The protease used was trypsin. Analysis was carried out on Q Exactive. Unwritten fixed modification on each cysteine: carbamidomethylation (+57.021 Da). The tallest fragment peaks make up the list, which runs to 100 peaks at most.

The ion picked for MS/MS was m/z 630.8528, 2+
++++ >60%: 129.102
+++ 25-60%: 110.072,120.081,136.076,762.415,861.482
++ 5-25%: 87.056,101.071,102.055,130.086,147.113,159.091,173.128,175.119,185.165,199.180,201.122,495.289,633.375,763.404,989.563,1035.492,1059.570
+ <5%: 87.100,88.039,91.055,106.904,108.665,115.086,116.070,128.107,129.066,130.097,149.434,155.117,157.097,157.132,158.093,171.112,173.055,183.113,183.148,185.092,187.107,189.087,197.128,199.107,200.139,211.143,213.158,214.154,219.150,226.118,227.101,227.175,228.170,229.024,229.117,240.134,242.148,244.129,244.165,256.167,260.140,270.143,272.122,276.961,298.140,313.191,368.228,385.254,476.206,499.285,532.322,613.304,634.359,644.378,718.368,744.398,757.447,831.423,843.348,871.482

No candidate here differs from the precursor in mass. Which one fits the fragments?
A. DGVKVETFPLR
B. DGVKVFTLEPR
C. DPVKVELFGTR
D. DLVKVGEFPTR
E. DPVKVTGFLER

Candidate A, DGVKVETFPLR. Matched b and y ions per candidate: 11 for A, 8 for B, 1 for C, 2 for D and 1 for E.

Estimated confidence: 99%
Ions assigned: [(88.039, "a1"), (102.055, "imm(E)"), (120.081, "imm(F)"), (158.093, "y1-NH3"), (173.055, "b2"), (175.119, "y1"), (244.129, "a3"), (272.122, "b3"), (368.228, "y3-NH3"), (385.254, "y3"), (495.289, "y8++"), (499.285, "b5"), (532.322, "y4"), (633.375, "y5"), (744.398, "y6-H2O"), (762.415, "y6"), (861.482, "y7"), (989.563, "y8")]